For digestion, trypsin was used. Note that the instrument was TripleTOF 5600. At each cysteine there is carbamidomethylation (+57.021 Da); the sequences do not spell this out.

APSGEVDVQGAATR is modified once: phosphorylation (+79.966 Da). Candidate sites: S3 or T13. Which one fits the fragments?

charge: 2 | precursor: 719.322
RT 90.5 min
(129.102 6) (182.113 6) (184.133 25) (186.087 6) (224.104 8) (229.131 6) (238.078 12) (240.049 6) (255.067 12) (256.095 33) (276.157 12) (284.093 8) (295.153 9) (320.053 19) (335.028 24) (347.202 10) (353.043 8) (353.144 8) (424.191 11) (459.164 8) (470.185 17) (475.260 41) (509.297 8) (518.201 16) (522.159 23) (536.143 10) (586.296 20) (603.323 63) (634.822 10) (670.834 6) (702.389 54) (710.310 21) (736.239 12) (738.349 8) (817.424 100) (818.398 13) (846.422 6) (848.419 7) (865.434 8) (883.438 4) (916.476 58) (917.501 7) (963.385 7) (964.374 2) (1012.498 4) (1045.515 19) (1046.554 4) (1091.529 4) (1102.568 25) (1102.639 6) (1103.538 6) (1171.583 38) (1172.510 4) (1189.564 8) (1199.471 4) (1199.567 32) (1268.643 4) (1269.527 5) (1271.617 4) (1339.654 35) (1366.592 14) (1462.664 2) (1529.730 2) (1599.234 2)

It is on S3, making the peptide APS(+79.97)GEVDVQGAATR. Looking at y6 at 603.323, y8 at 817.424 and y9 at 916.476, the match is with S3, not with T13.

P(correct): 0.99
Fragment matches: y3 +ATR = 347.202; y5 +GA = 475.260; y6 +Q = 603.323; y7 +V = 702.389; y8 +D = 817.424; y9 +V = 916.476; y10 +E = 1045.515; y11 +G = 1102.568; y12 +S(+79.97) = 1269.527; y13 +P = 1366.592; b5 = 522.159; b9 = 963.385; y6-NH3 = 586.296; y12-H3PO4 = 1171.583; y13-H3PO4 = 1268.643; y13-H3PO4++ = 634.822; b5-H3PO4 = 424.191; prec-H2O++ = 710.310; internal QG = 186.087